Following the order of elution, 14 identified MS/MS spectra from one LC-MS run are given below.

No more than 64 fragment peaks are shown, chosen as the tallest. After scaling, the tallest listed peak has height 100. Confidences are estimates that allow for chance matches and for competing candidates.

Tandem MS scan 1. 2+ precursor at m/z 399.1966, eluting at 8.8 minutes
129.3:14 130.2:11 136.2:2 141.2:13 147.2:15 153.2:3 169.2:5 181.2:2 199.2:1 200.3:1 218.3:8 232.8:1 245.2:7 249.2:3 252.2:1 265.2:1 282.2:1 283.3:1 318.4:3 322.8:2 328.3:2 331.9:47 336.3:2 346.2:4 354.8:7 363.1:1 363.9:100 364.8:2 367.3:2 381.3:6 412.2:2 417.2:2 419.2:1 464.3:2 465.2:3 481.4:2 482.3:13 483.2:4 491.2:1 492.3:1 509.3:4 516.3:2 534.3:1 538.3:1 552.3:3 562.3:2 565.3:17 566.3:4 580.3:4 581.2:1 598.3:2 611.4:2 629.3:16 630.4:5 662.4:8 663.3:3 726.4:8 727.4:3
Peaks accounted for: 147.2: y_1; 218.3: y_2; 381.3: y_3; 482.3: y_4; 629.3: y_5; 726.4: y_6; 363.9: y_6++; 169.2: b_2; 580.3: b_5; 129.3: y_1-H2O; 465.2: y_4-NH3; 562.3: b_5-H2O; 141.2: a_2; 552.3: a_5; 483.2: y_4 iso1; 581.2: b_5 iso1; 630.4: y_5 iso1; 727.4: y_6 iso1
Sequences that fit: {"APM(ox)TYAK": "very high, 99%"}
Monoisotopic mass: 796.3789 Da; Precursor mass error: -0.3 ppm; Matched intensity: 58%

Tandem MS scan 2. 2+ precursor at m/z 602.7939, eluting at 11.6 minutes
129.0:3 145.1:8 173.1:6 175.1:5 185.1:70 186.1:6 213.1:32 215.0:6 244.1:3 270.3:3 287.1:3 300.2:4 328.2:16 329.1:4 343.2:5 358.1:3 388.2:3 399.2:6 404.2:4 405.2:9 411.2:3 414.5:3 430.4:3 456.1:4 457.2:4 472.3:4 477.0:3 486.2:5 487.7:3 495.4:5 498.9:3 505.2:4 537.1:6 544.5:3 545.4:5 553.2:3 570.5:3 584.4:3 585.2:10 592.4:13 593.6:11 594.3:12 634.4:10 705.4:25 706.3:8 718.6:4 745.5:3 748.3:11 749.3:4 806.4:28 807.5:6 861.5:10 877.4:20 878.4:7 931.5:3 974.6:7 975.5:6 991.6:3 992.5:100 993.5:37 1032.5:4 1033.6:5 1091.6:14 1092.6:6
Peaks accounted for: 175.1: y_1; 405.2: y_3; 634.4: y_5; 705.4: y_6; 806.4: y_7; 877.4: y_8; 992.5: y_9; 1091.6: y_10; 213.1: b_2; 328.2: b_3; 399.2: b_4; 287.1: y_2-NH3; 388.2: y_3-NH3; 185.1: a_2; 300.2: a_3; 706.3: y_6 iso1; 807.5: y_7 iso1; 878.4: y_8 iso1; 993.5: y_9 iso1; 1092.6: y_10 iso1
Sequences that fit: {"IVDATANDTER": "very high, 99%"}
Monoisotopic mass: 1203.5731 Da; Precursor mass error: +0.1 ppm; Matched intensity: 64%

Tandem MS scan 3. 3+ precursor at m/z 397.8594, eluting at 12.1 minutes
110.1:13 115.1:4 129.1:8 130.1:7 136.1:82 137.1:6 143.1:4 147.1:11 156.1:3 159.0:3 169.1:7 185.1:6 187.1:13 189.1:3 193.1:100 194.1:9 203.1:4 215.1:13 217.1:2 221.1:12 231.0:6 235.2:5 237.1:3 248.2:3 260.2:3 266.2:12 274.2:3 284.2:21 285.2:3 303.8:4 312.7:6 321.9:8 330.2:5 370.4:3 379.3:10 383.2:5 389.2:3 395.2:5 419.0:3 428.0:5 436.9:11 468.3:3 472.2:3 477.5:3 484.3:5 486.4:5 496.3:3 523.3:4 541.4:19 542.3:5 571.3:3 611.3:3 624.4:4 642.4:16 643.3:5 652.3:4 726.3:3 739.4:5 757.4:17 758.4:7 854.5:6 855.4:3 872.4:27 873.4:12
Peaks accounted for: 147.1: y_1; 284.2: y_2; 383.2: y_3; 484.3: y_4; 541.4: y_5; 642.4: y_6; 321.9: y_6++; 215.1: y_6+++; 757.4: y_7; 379.3: y_7++; 872.4: y_8; 436.9: y_8++; 486.4: y_9++; 221.1: b_2; 129.1: y_1-H2O; 266.2: y_2-H2O; 624.4: y_6-H2O; 739.4: y_7-H2O; 193.1: a_2; 110.1: H immonium; 136.1: Y immonium; 542.3: y_5 iso1; 643.3: y_6 iso1; 758.4: y_7 iso1; 873.4: y_8 iso1
Sequences that fit: {"GYVDDTGTVHK": "very high, 99%"}
Monoisotopic mass: 1190.5568 Da; Precursor mass error: -0.3 ppm; Matched intensity: 72%

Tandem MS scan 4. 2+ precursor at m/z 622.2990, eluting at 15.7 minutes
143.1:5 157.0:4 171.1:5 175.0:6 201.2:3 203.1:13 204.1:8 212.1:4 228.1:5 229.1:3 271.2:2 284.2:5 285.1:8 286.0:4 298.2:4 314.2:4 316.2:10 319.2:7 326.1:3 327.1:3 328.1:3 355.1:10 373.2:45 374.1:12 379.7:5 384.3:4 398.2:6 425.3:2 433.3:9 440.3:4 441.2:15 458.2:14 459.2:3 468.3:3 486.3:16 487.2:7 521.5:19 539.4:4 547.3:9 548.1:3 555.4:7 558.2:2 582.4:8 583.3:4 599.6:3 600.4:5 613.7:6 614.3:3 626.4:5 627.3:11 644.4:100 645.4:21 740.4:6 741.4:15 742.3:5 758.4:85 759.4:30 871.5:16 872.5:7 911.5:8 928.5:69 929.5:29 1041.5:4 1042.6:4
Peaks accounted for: 319.2: y_3; 433.3: y_4; 547.3: y_5; 644.4: y_6; 758.4: y_7; 379.7: y_7++; 871.5: y_8; 928.5: y_9; 1041.5: y_10; 521.5: y_10++; 203.1: b_2; 316.2: b_3; 373.2: b_4; 486.3: b_5; 600.4: b_6; 626.4: y_6-H2O; 627.3: y_6-NH3; 740.4: y_7-H2O; 741.4: y_7-NH3; 911.5: y_9-NH3; 298.2: b_3-H2O; 355.1: b_4-H2O; 468.3: b_5-H2O; 582.4: b_6-H2O; 175.0: a_2; 458.2: a_5; 374.1: b_4 iso1; 487.2: b_5 iso1; 548.1: y_5 iso1; 645.4: y_6 iso1; 742.3: y_7-NH3 iso1; 759.4: y_7 iso1; 872.5: y_8 iso1; 929.5: y_9 iso1
Sequences that fit: {"SDIGINPNNDGK": "very high, 99%"}
Monoisotopic mass: 1242.5840 Da; Precursor mass error: -0.5 ppm; Matched intensity: 82%

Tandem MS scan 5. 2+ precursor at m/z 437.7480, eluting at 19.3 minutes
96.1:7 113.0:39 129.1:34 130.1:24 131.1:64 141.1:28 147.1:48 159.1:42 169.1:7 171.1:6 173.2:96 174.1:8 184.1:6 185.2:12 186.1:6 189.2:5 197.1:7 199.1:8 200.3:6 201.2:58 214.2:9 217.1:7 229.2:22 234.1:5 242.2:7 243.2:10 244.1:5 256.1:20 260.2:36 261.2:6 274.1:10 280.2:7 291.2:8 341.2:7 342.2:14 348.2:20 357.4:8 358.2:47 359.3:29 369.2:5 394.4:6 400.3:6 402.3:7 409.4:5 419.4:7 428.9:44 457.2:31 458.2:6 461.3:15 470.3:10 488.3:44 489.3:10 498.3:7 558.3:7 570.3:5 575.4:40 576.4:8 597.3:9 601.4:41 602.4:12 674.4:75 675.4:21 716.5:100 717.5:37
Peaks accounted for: 147.1: y_1; 260.2: y_2; 359.3: y_3; 488.3: y_4; 601.4: y_5; 716.5: y_6; 409.4: y_7++; 159.1: b_2; 274.1: b_3; 129.1: y_1-H2O; 242.2: y_2-H2O; 243.2: y_2-NH3; 341.2: y_3-H2O; 342.2: y_3-NH3; 470.3: y_4-H2O; 141.1: b_2-H2O; 256.1: b_3-H2O; 369.2: b_4-H2O; 498.3: b_5-H2O; 597.3: b_6-H2O; 131.1: a_2; 428.9: parent-H2O++; 489.3: y_4 iso1; 602.4: y_5 iso1; 717.5: y_6 iso1
Sequences that fit: {"GTDIEVIK": "very high, 99%"}
Monoisotopic mass: 873.4807 Da; Precursor mass error: +0.8 ppm; Matched intensity: 50%

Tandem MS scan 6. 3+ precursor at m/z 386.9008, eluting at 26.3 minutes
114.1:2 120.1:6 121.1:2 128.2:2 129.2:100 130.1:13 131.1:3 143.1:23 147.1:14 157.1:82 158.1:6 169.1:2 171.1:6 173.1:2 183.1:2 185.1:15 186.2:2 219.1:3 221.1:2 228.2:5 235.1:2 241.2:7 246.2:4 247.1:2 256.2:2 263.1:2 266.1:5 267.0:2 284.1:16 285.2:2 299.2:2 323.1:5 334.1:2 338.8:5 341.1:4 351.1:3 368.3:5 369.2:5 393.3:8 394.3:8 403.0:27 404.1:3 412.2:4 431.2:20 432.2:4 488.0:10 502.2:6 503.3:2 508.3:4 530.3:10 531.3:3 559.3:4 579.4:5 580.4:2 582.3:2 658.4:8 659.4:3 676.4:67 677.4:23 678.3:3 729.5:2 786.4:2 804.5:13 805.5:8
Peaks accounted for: 147.1: y_1; 246.2: y_2; 393.3: y_3; 508.3: y_4; 579.4: y_5; 676.4: y_6; 338.8: y_6++; 804.5: y_7; 403.0: y_7++; 488.0: y_9++; 185.1: b_2; 256.2: b_3; 580.4: b_6; 129.2: y_1-H2O; 658.4: y_6-H2O; 786.4: y_7-H2O; 157.1: a_2; 120.1: F immonium; 677.4: y_6 iso1; 805.5: y_7 iso1
Sequences that fit: {"AIAVKPADFVK": "very high, 99%"}
Monoisotopic mass: 1157.6808 Da; Precursor mass error: -0.2 ppm; Matched intensity: 66%

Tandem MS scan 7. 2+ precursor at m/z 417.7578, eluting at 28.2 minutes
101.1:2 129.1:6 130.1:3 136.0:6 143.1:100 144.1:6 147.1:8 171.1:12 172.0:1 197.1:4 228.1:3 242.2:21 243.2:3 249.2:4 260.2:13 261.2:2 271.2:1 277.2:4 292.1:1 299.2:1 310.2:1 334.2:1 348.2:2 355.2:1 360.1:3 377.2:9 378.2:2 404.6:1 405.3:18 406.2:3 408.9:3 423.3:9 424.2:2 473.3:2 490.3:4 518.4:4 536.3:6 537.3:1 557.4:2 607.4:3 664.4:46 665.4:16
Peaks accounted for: 147.1: y_1; 260.2: y_2; 423.3: y_3; 536.3: y_4; 607.4: y_5; 664.4: y_6; 171.1: b_2; 228.1: b_3; 299.2: b_4; 129.1: y_1-H2O; 242.2: y_2-H2O; 405.3: y_3-H2O; 518.4: y_4-H2O; 143.1: a_2; 408.9: parent-H2O++; 136.0: Y immonium; 424.2: y_3 iso1; 537.3: y_4 iso1; 665.4: y_6 iso1
Sequences that fit: {"GIGALYIK": "very high, 99%"}
Monoisotopic mass: 833.5011 Da; Precursor mass error: -0.1 ppm; Matched intensity: 82%

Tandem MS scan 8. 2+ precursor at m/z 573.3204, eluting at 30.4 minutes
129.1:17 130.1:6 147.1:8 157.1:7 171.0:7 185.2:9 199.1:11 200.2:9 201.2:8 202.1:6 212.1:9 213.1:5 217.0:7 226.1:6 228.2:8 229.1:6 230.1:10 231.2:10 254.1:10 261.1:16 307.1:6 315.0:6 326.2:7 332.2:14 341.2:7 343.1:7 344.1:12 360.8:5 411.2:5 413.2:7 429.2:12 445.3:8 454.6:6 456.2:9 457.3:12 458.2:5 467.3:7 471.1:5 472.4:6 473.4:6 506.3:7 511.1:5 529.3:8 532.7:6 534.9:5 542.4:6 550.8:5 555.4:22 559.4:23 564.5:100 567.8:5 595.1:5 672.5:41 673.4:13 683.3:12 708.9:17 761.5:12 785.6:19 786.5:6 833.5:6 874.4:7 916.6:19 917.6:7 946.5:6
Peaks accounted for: 147.1: y_1; 261.1: y_2; 332.2: y_3; 445.3: y_4; 559.4: y_5; 672.5: y_6; 785.6: y_7; 916.6: y_8; 230.1: b_2; 129.1: y_1-H2O; 542.4: y_5-NH3; 212.1: b_2-H2O; 344.1: b_3-NH3; 456.2: b_4-H2O; 457.3: b_4-NH3; 683.3: b_6-H2O; 564.5: parent-H2O++; 673.4: y_6 iso1; 917.6: y_8 iso1
Sequences that fit: {"QTMILNIANK": "very high, 99%"}
Monoisotopic mass: 1144.6274 Da; Precursor mass error: -1.0 ppm; Matched intensity: 51%

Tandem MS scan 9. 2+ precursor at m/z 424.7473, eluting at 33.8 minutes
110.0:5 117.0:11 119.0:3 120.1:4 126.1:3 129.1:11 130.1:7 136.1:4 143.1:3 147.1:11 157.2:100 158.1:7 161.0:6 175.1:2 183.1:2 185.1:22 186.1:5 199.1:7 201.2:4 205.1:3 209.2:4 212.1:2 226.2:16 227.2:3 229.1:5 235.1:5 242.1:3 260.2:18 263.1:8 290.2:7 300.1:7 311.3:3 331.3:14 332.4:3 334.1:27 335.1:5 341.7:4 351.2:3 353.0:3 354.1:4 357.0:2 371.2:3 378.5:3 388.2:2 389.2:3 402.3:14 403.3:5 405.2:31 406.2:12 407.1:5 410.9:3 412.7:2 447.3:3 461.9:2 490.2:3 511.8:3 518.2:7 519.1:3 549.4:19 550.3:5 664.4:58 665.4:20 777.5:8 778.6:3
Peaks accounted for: 147.1: y_1; 260.2: y_2; 331.3: y_3; 402.3: y_4; 777.5: y_7; 201.2: b_2; 447.3: b_4; 518.2: b_5; 129.1: y_1-H2O; 183.1: b_2-H2O; 490.2: a_5; 120.1: F immonium; 403.3: y_4 iso1; 519.1: b_5 iso1; 778.6: y_7 iso1
Sequences that fit: {"AEFVAALK": "high, 85%", "AEVFAALK": "very low, 5%"}
Monoisotopic mass: 847.4804 Da; Precursor mass error: -0.4 ppm; Matched intensity: 19%

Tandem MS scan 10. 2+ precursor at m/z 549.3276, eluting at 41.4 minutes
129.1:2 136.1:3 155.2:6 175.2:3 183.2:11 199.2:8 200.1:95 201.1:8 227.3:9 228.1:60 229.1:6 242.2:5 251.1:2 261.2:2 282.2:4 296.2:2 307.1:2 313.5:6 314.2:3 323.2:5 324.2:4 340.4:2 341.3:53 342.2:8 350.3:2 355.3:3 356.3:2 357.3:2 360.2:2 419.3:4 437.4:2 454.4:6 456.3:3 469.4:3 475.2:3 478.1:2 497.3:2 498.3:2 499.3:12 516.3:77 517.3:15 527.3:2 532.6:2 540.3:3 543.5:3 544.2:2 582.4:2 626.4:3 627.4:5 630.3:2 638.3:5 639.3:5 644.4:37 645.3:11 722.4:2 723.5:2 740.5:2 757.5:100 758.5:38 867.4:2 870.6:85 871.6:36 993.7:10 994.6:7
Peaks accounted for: 175.2: y_1; 419.3: y_3; 516.3: y_4; 644.4: y_5; 757.5: y_6; 870.6: y_7; 228.1: b_2; 341.3: b_3; 454.4: b_4; 582.4: b_5; 499.3: y_4-NH3; 626.4: y_5-H2O; 627.4: y_5-NH3; 323.2: b_3-H2O; 437.4: b_4-NH3; 200.1: a_2; 540.3: parent-H2O++; 517.3: y_4 iso1; 645.3: y_5 iso1; 758.5: y_6 iso1; 871.6: y_7 iso1
Sequences that fit: {"NLILQPPFR": "very high, 99%"}
Monoisotopic mass: 1096.6393 Da; Precursor mass error: +1.2 ppm; Matched intensity: 80%

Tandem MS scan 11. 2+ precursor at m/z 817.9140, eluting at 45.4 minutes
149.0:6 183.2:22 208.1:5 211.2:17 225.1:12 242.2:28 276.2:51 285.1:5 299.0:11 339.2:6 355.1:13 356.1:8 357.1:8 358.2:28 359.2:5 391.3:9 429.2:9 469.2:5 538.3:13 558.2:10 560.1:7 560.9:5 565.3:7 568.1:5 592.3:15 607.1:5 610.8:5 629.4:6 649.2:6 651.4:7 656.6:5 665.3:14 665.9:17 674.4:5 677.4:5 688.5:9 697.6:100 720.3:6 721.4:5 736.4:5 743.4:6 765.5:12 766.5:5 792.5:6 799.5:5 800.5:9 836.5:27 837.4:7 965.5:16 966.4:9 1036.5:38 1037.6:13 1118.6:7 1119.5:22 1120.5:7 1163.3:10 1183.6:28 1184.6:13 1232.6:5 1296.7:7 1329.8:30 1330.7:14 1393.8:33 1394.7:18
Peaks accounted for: 276.2: y_2; 391.3: y_3; 538.3: y_4; 651.4: y_5; 765.5: y_6; 836.5: y_7; 965.5: y_8; 1036.5: y_9; 1183.6: y_10; 592.3: y_10++; 1296.7: y_11; 1393.8: y_12; 697.6: y_12++; 242.2: b_2; 339.2: b_3; 799.5: b_7; 688.5: y_12-H2O++; 225.1: b_2-NH3; 766.5: y_6 iso1; 837.4: y_7 iso1; 966.4: y_8 iso1; 1037.6: y_9 iso1; 1184.6: y_10 iso1; 1394.7: y_12 iso1
Sequences that fit: {"LQPLM(ox)AEANIFDTR": "very high, 99%"}
Monoisotopic mass: 1633.8134 Da; Precursor mass error: +0.0 ppm; Matched intensity: 56%

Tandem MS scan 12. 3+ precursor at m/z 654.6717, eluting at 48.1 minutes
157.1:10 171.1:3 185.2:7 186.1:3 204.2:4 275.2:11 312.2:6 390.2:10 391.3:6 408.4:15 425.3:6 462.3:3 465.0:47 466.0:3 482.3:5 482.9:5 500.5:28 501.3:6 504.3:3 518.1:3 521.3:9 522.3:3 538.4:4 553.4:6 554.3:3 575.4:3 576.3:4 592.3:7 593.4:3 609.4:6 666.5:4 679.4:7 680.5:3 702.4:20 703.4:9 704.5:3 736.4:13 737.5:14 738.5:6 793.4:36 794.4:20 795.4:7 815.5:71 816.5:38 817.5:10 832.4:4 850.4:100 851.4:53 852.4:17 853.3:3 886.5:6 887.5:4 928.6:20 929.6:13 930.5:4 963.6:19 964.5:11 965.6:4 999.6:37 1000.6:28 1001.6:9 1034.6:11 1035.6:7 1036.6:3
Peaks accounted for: 204.2: y_2; 275.2: y_3; 390.2: y_4; 521.3: y_5; 592.3: y_6; 679.4: y_7; 736.4: y_8; 793.4: y_9; 850.4: y_10; 963.6: y_11; 482.3: y_11++; 1034.6: y_12; 702.4: b_6; 815.5: b_7; 408.4: b_7++; 928.6: b_8; 465.0: b_8++; 999.6: b_9; 500.5: b_9++; 504.3: y_5-NH3; 832.4: y_10-H2O; 522.3: y_5 iso1; 593.4: y_6 iso1; 703.4: b_6 iso1; 794.4: y_9 iso1; 816.5: b_7 iso1; 851.4: y_10 iso1; 929.6: b_8 iso1; 964.5: y_11 iso1; 1000.6: b_9 iso1; 1035.6: y_12 iso1
Sequences that fit: {"DFKPDVIIAIGGGSAMDAGK": "very high, 99%"}
Monoisotopic mass: 1960.9928 Da; Precursor mass error: +0.2 ppm; Matched intensity: 79%

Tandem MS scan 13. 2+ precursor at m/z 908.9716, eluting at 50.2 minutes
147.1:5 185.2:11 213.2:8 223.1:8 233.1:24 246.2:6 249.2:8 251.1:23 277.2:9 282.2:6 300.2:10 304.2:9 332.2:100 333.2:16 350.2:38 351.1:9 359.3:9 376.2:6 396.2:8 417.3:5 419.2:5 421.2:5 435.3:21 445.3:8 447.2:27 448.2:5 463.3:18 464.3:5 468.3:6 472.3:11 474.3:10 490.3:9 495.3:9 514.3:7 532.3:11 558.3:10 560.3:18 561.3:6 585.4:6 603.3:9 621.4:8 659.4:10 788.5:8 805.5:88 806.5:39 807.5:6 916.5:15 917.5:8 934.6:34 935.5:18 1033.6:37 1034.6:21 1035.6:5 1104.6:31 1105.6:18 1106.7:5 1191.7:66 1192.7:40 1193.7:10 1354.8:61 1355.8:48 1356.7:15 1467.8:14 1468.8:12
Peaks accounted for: 147.1: y_1; 246.2: y_2; 359.3: y_3; 474.3: y_4; 621.4: y_5; 805.5: y_7; 934.6: y_8; 1033.6: y_9; 1104.6: y_10; 1191.7: y_11; 1354.8: y_12; 1467.8: y_13; 251.1: b_2; 350.2: b_3; 463.3: b_4; 603.3: y_5-H2O; 788.5: y_7-NH3; 916.5: y_8-H2O; 233.1: b_2-H2O; 332.2: b_3-H2O; 445.3: b_4-H2O; 223.1: a_2; 435.3: a_4; 351.1: b_3 iso1; 464.3: b_4 iso1; 806.5: y_7 iso1; 935.5: y_8 iso1; 1034.6: y_9 iso1; 1105.6: y_10 iso1; 1192.7: y_11 iso1; 1355.8: y_12 iso1; 1468.8: y_13 iso1
Sequences that fit: {"YSVIYSAVEPSFDIVK": "very high, 99%"}
Monoisotopic mass: 1815.9295 Da; Precursor mass error: -0.5 ppm; Matched intensity: 75%

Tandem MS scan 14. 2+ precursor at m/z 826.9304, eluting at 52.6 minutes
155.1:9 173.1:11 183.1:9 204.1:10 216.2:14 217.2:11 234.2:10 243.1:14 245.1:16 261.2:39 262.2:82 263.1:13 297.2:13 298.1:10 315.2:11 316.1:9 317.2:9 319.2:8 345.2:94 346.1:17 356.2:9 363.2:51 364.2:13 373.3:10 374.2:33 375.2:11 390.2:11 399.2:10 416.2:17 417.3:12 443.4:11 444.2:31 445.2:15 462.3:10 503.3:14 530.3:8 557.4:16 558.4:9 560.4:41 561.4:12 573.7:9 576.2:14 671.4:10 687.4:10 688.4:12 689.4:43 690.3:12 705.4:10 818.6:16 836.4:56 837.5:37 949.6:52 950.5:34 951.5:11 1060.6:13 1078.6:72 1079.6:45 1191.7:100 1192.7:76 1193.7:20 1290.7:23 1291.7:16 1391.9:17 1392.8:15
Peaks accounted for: 204.1: y_2; 261.2: y_3; 374.2: y_4; 503.3: y_5; 560.4: y_6; 689.4: y_7; 836.4: y_8; 949.6: y_9; 1078.6: y_10; 1191.7: y_11; 1290.7: y_12; 1391.9: y_13; 262.2: b_2; 363.2: b_3; 462.3: b_4; 1392.8: b_12; 243.1: y_3-H2O; 356.2: y_4-H2O; 671.4: y_7-H2O; 1060.6: y_10-H2O; 245.1: b_2-NH3; 444.2: b_4-H2O; 557.4: b_5-H2O; 234.2: a_2; 345.2: y_7++ or b_3-H2O; 687.4: b_6-NH3 or y_13-H2O++; 364.2: b_3 iso1; 375.2: y_4 iso1; 561.4: y_6 iso1; 690.3: y_7 iso1; 837.5: y_8 iso1; 950.5: y_9 iso1; 1079.6: y_10 iso1; 1192.7: y_11 iso1; 1291.7: y_12 iso1
Sequences that fit: {"FNTVLEIFEGELGGK": "very high, 99%"}
Monoisotopic mass: 1651.8457 Da; Precursor mass error: +0.3 ppm; Matched intensity: 77%

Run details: The sample: organism: Ruminiclostridium cellulolyticum + Desulfovibrio vulgaris + Methanospirillum hungatei + Methanosaeta concilii; strain: H10 + Hildenborough + JF-1 + GP6; material: cells (quad-culture cell pellet); medium: modified VM medium with 10 g/L cellulose. The protease used was trypsin. Precursors were fragmented using HCD; instrument: LTQ Orbitrap Elite. MS2 resolution: low (0.5 m/z tolerance).